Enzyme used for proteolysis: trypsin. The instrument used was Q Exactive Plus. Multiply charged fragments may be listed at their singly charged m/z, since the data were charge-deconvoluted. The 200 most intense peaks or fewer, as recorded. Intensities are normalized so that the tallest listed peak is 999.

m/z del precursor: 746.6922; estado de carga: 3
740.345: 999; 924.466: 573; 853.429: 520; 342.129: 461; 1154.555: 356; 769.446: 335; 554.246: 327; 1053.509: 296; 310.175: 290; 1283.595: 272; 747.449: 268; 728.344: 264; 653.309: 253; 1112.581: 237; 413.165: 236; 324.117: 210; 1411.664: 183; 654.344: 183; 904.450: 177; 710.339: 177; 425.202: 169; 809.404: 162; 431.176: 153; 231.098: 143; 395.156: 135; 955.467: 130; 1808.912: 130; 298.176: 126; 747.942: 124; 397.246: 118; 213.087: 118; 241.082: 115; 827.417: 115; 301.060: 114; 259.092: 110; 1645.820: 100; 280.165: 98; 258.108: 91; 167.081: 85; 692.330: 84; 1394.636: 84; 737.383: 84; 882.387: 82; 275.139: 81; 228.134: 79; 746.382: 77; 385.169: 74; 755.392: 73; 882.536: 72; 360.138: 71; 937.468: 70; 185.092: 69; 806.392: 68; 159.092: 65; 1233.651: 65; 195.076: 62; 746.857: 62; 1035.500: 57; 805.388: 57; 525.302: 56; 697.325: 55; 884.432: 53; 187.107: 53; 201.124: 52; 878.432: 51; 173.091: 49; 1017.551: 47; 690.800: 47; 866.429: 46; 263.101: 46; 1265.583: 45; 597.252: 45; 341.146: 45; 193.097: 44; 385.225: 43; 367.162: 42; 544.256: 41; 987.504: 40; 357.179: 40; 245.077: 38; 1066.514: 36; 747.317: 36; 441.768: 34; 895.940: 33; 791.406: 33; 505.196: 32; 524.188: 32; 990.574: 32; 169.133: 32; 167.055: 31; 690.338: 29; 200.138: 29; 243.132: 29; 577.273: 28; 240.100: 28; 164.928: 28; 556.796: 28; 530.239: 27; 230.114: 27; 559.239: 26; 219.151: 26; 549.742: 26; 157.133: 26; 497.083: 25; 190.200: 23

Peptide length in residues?
Peptide length = 20 residues.

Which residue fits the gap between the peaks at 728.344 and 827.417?
That is a gap of 99.073, so it matches valine (V) (residue mass 99.068).

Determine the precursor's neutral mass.
Neutral mass = 3 × (m/z − 1.00728) = 2237.055 Da.

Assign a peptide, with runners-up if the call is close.
EETAPSLVQETEAISVEDYK
Confidence in the match: firm

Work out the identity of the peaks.
310.175,y2
425.202,y3
554.246,y4
653.309,y5
740.345,y6
853.429,y7
924.466,y8
1053.509,y9
1154.555,y10
1283.595,y11
1411.664,y12
904.450,y16(2+)
259.092,b2
360.138,b3
431.176,b4
728.344,b7
827.417,b8
955.467,b9
1035.500,y9-H2O
1265.583,y11-H2O
1394.636,y12-NH3
697.325,y12-H2O(2+)
895.940,y16-NH3(2+)
241.082,b2-H2O
342.129,b3-H2O
413.165,b4-H2O
597.252,b6-H2O
710.339,b7-H2O
809.404,b8-H2O
937.468,b9-H2O
231.098,a2
167.081,PS-H2O internal
173.091,TA internal
185.092,PS internal
187.107,SV internal
200.138,VQ-CO internal
201.124,SL internal
228.134,VQ internal
230.114,QE-CO internal
240.100,QE-H2O internal
245.077,ED internal
258.108,QE internal
280.165,PSL-H2O internal
298.176,PSL internal
397.246,PSLV internal
525.302,PSLVQ internal
654.344,PSLVQE internal

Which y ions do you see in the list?
y2, y3, y4, y5, y6, y7, y8, y9, y10, y11, y12 and y16.